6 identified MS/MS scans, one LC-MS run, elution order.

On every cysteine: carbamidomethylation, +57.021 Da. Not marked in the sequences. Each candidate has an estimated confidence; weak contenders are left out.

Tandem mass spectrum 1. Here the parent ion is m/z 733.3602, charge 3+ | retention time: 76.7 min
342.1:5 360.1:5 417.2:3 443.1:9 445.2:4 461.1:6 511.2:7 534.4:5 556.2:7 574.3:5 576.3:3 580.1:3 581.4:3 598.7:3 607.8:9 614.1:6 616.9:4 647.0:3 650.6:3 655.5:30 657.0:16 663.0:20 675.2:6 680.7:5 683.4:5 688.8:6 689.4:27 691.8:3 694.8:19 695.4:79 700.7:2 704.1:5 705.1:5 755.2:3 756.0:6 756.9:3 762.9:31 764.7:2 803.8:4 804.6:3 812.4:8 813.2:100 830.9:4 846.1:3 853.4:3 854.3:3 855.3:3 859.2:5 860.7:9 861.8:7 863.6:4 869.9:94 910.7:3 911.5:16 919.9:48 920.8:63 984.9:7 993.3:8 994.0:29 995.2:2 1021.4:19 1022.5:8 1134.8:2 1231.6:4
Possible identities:
* DPFTLTVDNKGRMFGRGATD (99%)
Theoretical neutral mass: 2197.0586 Da
Cleavages seen: 9 of 19
Protein's organism: Schizosaccharomyces pombe
Residues the ladder does not order: V7-D8, N9-K10, G11-F14, G15-D20
Ions assigned:
342.1 5 unknown
360.1 5 b(3)
417.2 3 unknown
443.1 9 b(4)-H2O or b(12)-H2O³⁺
445.2 4 unknown
461.1 6 b(4)
511.2 7 unknown
534.4 5 y(10)²⁺
556.2 7 unknown
574.3 5 b(5)
576.3 3 y(6)
580.1 3 unknown
581.4 3 unknown
598.7 3 unknown
607.8 9 y(17)-H2O³⁺
614.1 6 unknown
616.9 4 unknown
647.0 3 unknown
650.6 3 unknown
655.5 30 y(12)²⁺
657.0 16 unknown
663.0 20 y(18)³⁺
675.2 6 unknown
680.7 5 unknown
683.4 5 unknown
688.8 6 unknown
689.4 27 unknown
691.8 3 unknown
694.8 19 unknown
695.4 79 y(19)³⁺
700.7 2 unknown
704.1 5 unknown
705.1 5 unknown
755.2 3 unknown
756.0 6 unknown
756.9 3 unknown
762.9 31 y(14)²⁺
764.7 2 unknown
803.8 4 unknown
804.6 3 unknown
812.4 8 unknown
813.2 100 y(15)²⁺
830.9 4 unknown
846.1 3 unknown
853.4 3 unknown
854.3 3 unknown
855.3 3 unknown
859.2 5 unknown
860.7 9 y(16)-H2O²⁺
861.8 7 unknown
863.6 4 unknown
869.9 94 y(16)²⁺
910.7 3 unknown
911.5 16 unknown
919.9 48 y(17)²⁺
920.8 63 unknown
984.9 7 unknown
993.3 8 unknown
994.0 29 y(18)²⁺
995.2 2 unknown
1021.4 19 unknown
1022.5 8 unknown
1134.8 2 unknown
1231.6 4 unknown

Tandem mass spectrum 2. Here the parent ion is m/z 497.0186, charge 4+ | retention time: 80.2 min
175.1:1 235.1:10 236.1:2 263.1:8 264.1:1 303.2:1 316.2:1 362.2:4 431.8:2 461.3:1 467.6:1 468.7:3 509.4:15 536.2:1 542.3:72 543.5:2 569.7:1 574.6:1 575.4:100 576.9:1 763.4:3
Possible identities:
* DFVVSEFTKLGAKMEKR (90%)
Theoretical neutral mass: 1984.0452 Da
Cleavages seen: 3 of 16
Protein's organism: Schizosaccharomyces pombe
Residues the ladder does not order: D1-F2, S5-R17
Ions assigned:
175.1 1 unknown
235.1 10 a(2)
236.1 2 unknown
263.1 8 b(2)
264.1 1 unknown
303.2 1 unknown
316.2 1 unknown
362.2 4 b(3)
431.8 2 unknown
461.3 1 unknown
467.6 1 unknown
468.7 3 unknown
509.4 15 y(13)³⁺
536.2 1 unknown
542.3 72 y(14)³⁺
543.5 2 unknown
569.7 1 unknown
574.6 1 unknown
575.4 100 unknown
576.9 1 unknown
763.4 3 y(13)²⁺

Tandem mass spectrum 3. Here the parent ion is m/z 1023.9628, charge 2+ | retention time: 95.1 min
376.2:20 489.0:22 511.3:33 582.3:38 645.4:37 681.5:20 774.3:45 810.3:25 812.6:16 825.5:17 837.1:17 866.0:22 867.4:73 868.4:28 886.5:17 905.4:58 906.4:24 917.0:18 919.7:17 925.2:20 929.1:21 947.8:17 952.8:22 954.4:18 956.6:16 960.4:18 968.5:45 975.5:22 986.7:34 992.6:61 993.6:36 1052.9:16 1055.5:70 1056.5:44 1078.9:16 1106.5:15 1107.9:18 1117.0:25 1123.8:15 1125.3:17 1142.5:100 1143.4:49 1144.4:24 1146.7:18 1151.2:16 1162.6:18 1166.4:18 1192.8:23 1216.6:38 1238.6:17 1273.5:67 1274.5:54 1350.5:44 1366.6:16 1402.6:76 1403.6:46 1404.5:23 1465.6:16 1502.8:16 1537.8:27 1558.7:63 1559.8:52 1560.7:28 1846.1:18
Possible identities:
* DPYLGVEMSSTGEVACFGK (99%)
Theoretical neutral mass: 2045.9074 Da
Cleavages seen: 12 of 18
Protein's organism: Schizosaccharomyces pombe
Residues the ladder does not order: D1-Y3, G5-V6, C16-K19
Ions assigned:
376.2 20 b(3)
489.0 22 unknown
511.3 33 y(4)
582.3 38 y(5)
645.4 37 b(6)
681.5 20 y(6)
774.3 45 b(7)
810.3 25 y(7)
812.6 16 unknown
825.5 17 unknown
837.1 17 unknown
866.0 22 unknown
867.4 73 y(8)
868.4 28 y(8) M+1
886.5 17 unknown
905.4 58 b(8)
906.4 24 b(8) M+1
917.0 18 unknown
919.7 17 unknown
925.2 20 unknown
929.1 21 unknown
947.8 17 unknown
952.8 22 unknown
954.4 18 unknown
956.6 16 unknown
960.4 18 unknown
968.5 45 y(9)
975.5 22 unknown
986.7 34 unknown
992.6 61 unknown
993.6 36 unknown
1052.9 16 unknown
1055.5 70 y(10)
1056.5 44 y(10) M+1
1078.9 16 unknown
1106.5 15 unknown
1107.9 18 unknown
1117.0 25 unknown
1123.8 15 unknown
1125.3 17 unknown
1142.5 100 y(11)
1143.4 49 y(11) M+1
1144.4 24 unknown
1146.7 18 unknown
1151.2 16 unknown
1162.6 18 b(11)-H2O
1166.4 18 unknown
1192.8 23 unknown
1216.6 38 unknown
1238.6 17 unknown
1273.5 67 y(12)
1274.5 54 y(12) M+1
1350.5 44 unknown
1366.6 16 b(13)
1402.6 76 y(13)
1403.6 46 y(13) M+1
1404.5 23 unknown
1465.6 16 b(14)
1502.8 16 unknown
1537.8 27 unknown
1558.7 63 y(15)
1559.8 52 y(15) M+1
1560.7 28 unknown
1846.1 18 unknown

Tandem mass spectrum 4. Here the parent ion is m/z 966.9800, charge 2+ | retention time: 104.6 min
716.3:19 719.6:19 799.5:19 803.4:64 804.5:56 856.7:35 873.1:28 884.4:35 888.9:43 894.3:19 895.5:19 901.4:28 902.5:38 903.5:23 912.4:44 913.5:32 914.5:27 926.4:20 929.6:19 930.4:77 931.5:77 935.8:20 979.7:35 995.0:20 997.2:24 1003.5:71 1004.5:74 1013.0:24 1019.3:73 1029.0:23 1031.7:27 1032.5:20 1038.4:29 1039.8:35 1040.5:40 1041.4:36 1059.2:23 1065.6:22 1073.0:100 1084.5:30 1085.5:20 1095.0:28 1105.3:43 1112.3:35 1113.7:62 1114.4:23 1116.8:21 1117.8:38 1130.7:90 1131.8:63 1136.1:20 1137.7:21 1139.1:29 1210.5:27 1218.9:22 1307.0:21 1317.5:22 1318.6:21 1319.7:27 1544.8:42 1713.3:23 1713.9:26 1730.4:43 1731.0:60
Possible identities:
* DAGNSGITTLTVNGIESVQG (90%)
Theoretical neutral mass: 1931.9436 Da
Cleavages seen: 4 of 19
Protein's organism: Schizosaccharomyces pombe
Residues the ladder does not order: D1-T8, T9-L10, N13-G20
Ions assigned:
716.3 19 b(8)
719.6 19 unknown
799.5 19 b(9)-H2O
803.4 64 y(8)
804.5 56 unknown
856.7 35 unknown
873.1 28 unknown
884.4 35 unknown
888.9 43 unknown
894.3 19 unknown
895.5 19 unknown
901.4 28 unknown
902.5 38 y(9)
903.5 23 y(9) M+1
912.4 44 b(10)-H2O
913.5 32 b(10)-H2O M+1
914.5 27 unknown
926.4 20 unknown
929.6 19 unknown
930.4 77 b(10)
931.5 77 unknown
935.8 20 unknown
979.7 35 unknown
995.0 20 unknown
997.2 24 unknown
1003.5 71 y(10)
1004.5 74 unknown
1013.0 24 unknown
1019.3 73 unknown
1029.0 23 unknown
1031.7 27 unknown
1032.5 20 unknown
1038.4 29 unknown
1039.8 35 unknown
1040.5 40 unknown
1041.4 36 unknown
1059.2 23 unknown
1065.6 22 unknown
1073.0 100 unknown
1084.5 30 unknown
1085.5 20 unknown
1095.0 28 unknown
1105.3 43 unknown
1112.3 35 unknown
1113.7 62 unknown
1114.4 23 unknown
1116.8 21 unknown
1117.8 38 unknown
1130.7 90 b(12)
1131.8 63 b(12) M+1
1136.1 20 unknown
1137.7 21 unknown
1139.1 29 unknown
1210.5 27 unknown
1218.9 22 unknown
1307.0 21 unknown
1317.5 22 unknown
1318.6 21 unknown
1319.7 27 unknown
1544.8 42 unknown
1713.3 23 unknown
1713.9 26 unknown
1730.4 43 unknown
1731.0 60 unknown

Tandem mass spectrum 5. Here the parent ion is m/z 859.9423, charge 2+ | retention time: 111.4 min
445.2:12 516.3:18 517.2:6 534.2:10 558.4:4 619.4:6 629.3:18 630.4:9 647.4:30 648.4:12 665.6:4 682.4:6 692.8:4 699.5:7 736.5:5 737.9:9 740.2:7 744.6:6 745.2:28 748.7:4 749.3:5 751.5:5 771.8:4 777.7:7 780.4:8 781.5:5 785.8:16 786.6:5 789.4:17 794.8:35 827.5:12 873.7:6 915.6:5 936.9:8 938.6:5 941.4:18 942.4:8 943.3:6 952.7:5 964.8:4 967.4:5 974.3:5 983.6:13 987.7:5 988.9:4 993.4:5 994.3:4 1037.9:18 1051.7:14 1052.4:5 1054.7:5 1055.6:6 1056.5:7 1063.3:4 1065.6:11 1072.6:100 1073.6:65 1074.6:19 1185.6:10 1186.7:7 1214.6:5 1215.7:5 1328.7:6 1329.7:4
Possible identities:
* DLASFIPDNKLNCVI (90%)
Theoretical neutral mass: 1717.8709 Da
Cleavages seen: 6 of 14
Protein's organism: Schizosaccharomyces pombe
Residues the ladder does not order: D1-F5, D8-L11, C13-V14
Ions assigned:
445.2 12 unknown
516.3 18 b(5)-H2O
517.2 6 b(5)-H2O M+1
534.2 10 b(5)
558.4 4 unknown
619.4 6 a(6)
629.3 18 b(6)-H2O
630.4 9 b(6)-H2O M+1
647.4 30 b(6)
648.4 12 b(6) M+1
665.6 4 unknown
682.4 6 unknown
692.8 4 unknown
699.5 7 unknown
736.5 5 unknown
737.9 9 unknown
740.2 7 unknown
744.6 6 b(7)
745.2 28 unknown
748.7 4 unknown
749.3 5 unknown
751.5 5 unknown
771.8 4 unknown
777.7 7 unknown
780.4 8 unknown
781.5 5 unknown
785.8 16 unknown
786.6 5 unknown
789.4 17 unknown
794.8 35 b(14)²⁺
827.5 12 unknown
873.7 6 unknown
915.6 5 unknown
936.9 8 unknown
938.6 5 unknown
941.4 18 unknown
942.4 8 unknown
943.3 6 unknown
952.7 5 unknown
964.8 4 unknown
967.4 5 unknown
974.3 5 unknown
983.6 13 unknown
987.7 5 unknown
988.9 4 unknown
993.4 5 unknown
994.3 4 unknown
1037.9 18 unknown
1051.7 14 unknown
1052.4 5 unknown
1054.7 5 unknown
1055.6 6 unknown
1056.5 7 unknown
1063.3 4 unknown
1065.6 11 unknown
1072.6 100 y(9)
1073.6 65 y(9) M+1
1074.6 19 unknown
1185.6 10 y(10)
1186.7 7 unknown
1214.6 5 b(11)
1215.7 5 unknown
1328.7 6 b(12)
1329.7 4 b(12) M+1

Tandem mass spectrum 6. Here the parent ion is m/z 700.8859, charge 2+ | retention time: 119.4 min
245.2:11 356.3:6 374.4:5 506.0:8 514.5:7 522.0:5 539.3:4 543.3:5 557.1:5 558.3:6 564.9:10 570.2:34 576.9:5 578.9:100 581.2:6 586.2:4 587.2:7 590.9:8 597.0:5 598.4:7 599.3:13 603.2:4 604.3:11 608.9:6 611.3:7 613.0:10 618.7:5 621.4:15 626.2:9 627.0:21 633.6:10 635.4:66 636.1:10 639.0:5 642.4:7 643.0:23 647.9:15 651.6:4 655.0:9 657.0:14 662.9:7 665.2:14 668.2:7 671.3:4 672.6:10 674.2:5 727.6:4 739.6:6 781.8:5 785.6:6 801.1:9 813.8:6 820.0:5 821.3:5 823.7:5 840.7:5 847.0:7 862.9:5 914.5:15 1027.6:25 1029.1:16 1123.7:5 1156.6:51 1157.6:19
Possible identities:
* DNSLKNELLELI (98%)
Theoretical neutral mass: 1399.7559 Da
Cleavages seen: 5 of 11
Protein's organism: Schizosaccharomyces pombe
Residues the ladder does not order: D1-K5, N6-L8
Ions assigned:
245.2 11 y(2)
356.3 6 y(3)-H2O
374.4 5 unknown
506.0 8 unknown
514.5 7 unknown
522.0 5 unknown
539.3 4 unknown
543.3 5 unknown
557.1 5 unknown
558.3 6 b(5)
564.9 10 unknown
570.2 34 unknown
576.9 5 unknown
578.9 100 b(10)²⁺
581.2 6 unknown
586.2 4 unknown
587.2 7 unknown
590.9 8 unknown
597.0 5 unknown
598.4 7 unknown
599.3 13 unknown
603.2 4 unknown
604.3 11 unknown
608.9 6 unknown
611.3 7 unknown
613.0 10 unknown
618.7 5 unknown
621.4 15 unknown
626.2 9 unknown
627.0 21 unknown
633.6 10 unknown
635.4 66 b(11)²⁺
636.1 10 unknown
639.0 5 unknown
642.4 7 unknown
643.0 23 unknown
647.9 15 unknown
651.6 4 unknown
655.0 9 unknown
657.0 14 unknown
662.9 7 unknown
665.2 14 unknown
668.2 7 unknown
671.3 4 unknown
672.6 10 unknown
674.2 5 unknown
727.6 4 unknown
739.6 6 unknown
781.8 5 unknown
785.6 6 unknown
801.1 9 unknown
813.8 6 unknown
820.0 5 unknown
821.3 5 unknown
823.7 5 unknown
840.7 5 unknown
847.0 7 unknown
862.9 5 unknown
914.5 15 b(8)
1027.6 25 b(9)
1029.1 16 unknown
1123.7 5 unknown
1156.6 51 b(10)
1157.6 19 b(10) M+1

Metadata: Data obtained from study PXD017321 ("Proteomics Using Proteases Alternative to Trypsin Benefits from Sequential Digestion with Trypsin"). The sample is from Schizosaccharomyces pombe OY26. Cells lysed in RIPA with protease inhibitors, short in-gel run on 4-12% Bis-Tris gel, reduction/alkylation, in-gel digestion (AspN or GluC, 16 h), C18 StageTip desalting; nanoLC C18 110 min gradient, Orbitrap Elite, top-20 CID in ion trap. The sample: strain: oy26; material: whole cell lysate; extract: in-gel digest with AspN. Cleaved with Asp-N. The instrument in this experiment was LTQ Orbitrap Elite; ions were fragmented by CID. MS2 resolution: low (0.5 m/z tolerance).